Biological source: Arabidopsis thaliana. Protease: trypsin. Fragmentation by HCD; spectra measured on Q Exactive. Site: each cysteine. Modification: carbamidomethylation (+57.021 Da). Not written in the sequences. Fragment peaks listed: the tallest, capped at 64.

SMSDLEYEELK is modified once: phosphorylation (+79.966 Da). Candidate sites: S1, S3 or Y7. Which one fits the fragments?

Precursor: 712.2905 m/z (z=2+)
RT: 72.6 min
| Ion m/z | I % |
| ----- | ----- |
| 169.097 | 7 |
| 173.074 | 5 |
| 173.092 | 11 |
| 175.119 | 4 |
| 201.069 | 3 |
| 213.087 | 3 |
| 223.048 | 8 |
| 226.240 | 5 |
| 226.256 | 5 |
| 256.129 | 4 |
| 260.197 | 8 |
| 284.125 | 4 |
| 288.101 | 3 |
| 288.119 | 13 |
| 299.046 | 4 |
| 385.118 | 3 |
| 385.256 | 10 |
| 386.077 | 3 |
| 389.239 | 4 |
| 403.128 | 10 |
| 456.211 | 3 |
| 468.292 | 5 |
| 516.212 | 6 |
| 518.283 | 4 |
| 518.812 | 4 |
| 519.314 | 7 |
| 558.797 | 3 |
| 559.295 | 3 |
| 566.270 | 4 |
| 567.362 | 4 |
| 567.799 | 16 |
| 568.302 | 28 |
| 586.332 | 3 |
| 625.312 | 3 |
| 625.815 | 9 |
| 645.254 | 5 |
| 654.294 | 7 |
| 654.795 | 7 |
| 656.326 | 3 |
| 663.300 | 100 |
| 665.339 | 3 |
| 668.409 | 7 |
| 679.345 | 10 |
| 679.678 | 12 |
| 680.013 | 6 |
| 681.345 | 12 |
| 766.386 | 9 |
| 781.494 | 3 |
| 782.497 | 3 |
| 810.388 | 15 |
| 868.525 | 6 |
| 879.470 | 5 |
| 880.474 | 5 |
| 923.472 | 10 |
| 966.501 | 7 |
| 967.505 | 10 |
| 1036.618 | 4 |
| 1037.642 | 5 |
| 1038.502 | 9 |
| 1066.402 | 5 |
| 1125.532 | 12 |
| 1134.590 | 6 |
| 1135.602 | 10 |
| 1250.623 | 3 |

The peptide is S[+79.9663]MSDLEYEELK; the site is S1. The assignment to S1 agrees with b2 at 299.046 and y9 at 1125.532, while the assignment to S3 does not. Looking at y5 at 681.345, y6 at 810.388 and y9 at 1125.532, the match is with S1, not with Y7.

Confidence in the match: 99%
What each peak is:
* 260.20 = y2
* 389.24 = y3
* 518.28 = y4
* 681.35 = y5
* 810.39 = y6
* 923.47 = y7
* 1038.50 = y8
* 1125.53 = y9
* 299.05 = b2
* 386.08 = b3
* 201.07 = b2-H3PO4
* 288.10 = b3-H3PO4
* 403.13 = b4-H3PO4
* 516.21 = b5-H3PO4
* 645.25 = b6-H3PO4
* 1066.40 = b9-H3PO4
* 663.30 = parent-H3PO4^2+